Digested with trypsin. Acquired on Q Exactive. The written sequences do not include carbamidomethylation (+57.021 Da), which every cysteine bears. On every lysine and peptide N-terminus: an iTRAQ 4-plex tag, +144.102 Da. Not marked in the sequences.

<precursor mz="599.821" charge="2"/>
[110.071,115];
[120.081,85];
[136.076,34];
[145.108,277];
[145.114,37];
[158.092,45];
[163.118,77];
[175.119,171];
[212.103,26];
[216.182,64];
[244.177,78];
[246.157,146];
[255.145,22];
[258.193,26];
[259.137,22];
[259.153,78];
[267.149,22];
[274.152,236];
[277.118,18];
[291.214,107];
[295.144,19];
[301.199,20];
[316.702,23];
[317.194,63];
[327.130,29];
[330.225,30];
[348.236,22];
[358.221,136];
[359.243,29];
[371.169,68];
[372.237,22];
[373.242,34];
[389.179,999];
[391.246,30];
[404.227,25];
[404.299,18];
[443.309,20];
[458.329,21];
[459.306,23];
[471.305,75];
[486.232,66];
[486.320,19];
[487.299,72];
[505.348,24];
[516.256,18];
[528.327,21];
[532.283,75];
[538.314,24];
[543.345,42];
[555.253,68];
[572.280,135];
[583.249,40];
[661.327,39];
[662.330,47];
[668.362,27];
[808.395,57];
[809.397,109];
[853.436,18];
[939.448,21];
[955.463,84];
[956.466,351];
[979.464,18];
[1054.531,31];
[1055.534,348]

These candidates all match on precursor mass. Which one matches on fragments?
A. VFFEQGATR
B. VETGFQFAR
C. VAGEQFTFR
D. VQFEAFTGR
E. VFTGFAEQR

Result: A, VFFEQGATR. Match counts for b and y ions: 9 for A, 5 for B, 4 for C, 4 for D and 5 for E.

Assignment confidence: 99%
Assigned peaks: 120.081 [immonium F], 145.108 [cleaved tag], 158.092 [y1-NH3], 175.119 [y1], 216.182 [a1], 244.177 [b1], 259.137 [y2-NH3], 391.246 [b2], 404.227 [y4], 532.283 [y5], 538.314 [b3], 661.327 [y6], 808.395 [y7], 955.463 [y8]